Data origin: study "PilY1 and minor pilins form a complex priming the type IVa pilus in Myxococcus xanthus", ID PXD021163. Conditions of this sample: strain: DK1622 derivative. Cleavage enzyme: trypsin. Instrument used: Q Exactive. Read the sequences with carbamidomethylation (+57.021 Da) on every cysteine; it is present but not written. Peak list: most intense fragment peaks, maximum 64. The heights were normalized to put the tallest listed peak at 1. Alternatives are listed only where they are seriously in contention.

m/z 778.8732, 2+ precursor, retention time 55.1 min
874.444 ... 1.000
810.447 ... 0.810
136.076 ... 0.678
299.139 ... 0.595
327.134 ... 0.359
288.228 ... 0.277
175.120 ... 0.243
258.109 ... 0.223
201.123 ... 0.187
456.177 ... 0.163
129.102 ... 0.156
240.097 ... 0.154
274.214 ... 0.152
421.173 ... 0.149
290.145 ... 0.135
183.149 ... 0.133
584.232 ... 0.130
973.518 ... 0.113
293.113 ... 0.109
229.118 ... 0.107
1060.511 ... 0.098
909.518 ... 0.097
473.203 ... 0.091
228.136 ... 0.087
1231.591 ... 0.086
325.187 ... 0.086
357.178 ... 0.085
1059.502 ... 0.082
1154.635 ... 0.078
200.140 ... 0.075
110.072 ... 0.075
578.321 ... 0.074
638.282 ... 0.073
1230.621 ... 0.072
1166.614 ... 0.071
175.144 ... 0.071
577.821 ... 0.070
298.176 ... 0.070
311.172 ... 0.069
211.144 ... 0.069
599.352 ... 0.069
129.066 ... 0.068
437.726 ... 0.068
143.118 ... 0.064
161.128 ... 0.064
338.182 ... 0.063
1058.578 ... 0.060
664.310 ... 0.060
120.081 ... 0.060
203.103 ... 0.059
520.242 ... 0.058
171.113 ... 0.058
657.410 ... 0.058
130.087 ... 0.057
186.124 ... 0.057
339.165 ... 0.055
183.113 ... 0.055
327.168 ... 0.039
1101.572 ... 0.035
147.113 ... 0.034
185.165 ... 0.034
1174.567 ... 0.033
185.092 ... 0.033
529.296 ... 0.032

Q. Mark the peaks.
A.
y1 +R: 175.120
y2 +D: 290.145
y5 +NLM(ox): 664.310
y7 +PL: 874.444
y7++: 437.726
y8 +V: 973.518
y9 +Q: 1101.572
y10 +E: 1230.621
b2 +YY: 327.134
b3 +E: 456.177
b4 +Q: 584.232
y7-CH4SO: 810.447
y8-CH4SO: 909.518
y10-CH4SO: 1166.614
a2: 299.139
int PL-CO: 183.149
int QV-CO: 200.140
int PL: 211.144
int QV: 228.136
int EQ-H2O: 240.097
int EQ: 258.109
int YE: 293.113
int QVP: 325.187
int EQV-H2O: 339.165
int EQV: 357.178
int YEQ: 421.173
int YEQV: 520.242
Imm-Y: 136.076

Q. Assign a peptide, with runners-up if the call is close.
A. YYEQVPLNLM(ox)DR, almost certain, 99%

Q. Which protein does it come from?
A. TonB-dependent transporter Oar (oar, P38370), residues 678 to 689 (other genes whose proteins hold it: 2).